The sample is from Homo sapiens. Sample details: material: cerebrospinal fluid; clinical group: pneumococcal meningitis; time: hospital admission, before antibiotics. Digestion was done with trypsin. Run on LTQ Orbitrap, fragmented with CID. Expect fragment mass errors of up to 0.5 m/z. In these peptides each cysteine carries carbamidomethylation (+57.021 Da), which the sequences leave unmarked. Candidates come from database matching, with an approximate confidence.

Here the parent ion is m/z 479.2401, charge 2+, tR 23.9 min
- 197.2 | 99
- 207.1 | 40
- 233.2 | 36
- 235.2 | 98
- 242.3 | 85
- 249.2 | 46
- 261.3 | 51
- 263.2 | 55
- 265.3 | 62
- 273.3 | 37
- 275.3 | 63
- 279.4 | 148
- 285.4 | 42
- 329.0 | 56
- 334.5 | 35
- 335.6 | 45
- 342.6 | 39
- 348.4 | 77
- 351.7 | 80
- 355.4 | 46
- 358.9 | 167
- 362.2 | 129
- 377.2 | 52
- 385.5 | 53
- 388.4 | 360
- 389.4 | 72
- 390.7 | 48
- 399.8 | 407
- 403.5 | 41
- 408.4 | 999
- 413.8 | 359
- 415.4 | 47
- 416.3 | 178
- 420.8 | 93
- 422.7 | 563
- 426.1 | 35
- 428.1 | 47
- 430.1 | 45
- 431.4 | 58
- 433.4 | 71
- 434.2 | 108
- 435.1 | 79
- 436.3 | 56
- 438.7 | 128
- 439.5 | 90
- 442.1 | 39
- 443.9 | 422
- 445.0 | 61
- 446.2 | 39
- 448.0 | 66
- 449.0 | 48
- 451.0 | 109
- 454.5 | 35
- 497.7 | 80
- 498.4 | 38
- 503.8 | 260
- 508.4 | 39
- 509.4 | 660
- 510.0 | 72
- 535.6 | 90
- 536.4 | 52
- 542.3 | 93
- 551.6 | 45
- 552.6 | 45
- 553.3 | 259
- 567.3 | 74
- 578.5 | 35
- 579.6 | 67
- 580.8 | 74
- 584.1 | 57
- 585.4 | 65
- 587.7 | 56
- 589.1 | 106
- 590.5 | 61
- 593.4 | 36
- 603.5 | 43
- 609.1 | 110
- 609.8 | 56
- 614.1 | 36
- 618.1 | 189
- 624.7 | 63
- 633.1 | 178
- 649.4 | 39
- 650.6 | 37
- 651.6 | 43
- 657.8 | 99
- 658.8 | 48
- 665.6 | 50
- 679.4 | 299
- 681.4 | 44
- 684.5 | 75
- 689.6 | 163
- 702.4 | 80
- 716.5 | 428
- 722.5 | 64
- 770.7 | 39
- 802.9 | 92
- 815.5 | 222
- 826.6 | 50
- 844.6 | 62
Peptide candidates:
1. AAVYHHFI - 99%
Chemical formula: C47H64N12O10
Calculated mass: 956.4868 Da
Precursor error: -22.1 ppm
Bond coverage: 7 of 7
Organism: Homo sapiens
Cleavage: one end was not made by the enzyme
Fragment annotation:
y2+: 279.4
y3+: 416.3
y4+: 553.3
y5+: 716.5
y5++: 358.9
y6+: 815.5
y6++: 408.4
y7++: 443.9
b3+: 242.3
b5+: 542.3
b6+: 679.4
b7+: 826.6
b7++: 413.8
y2-H2O+: 261.3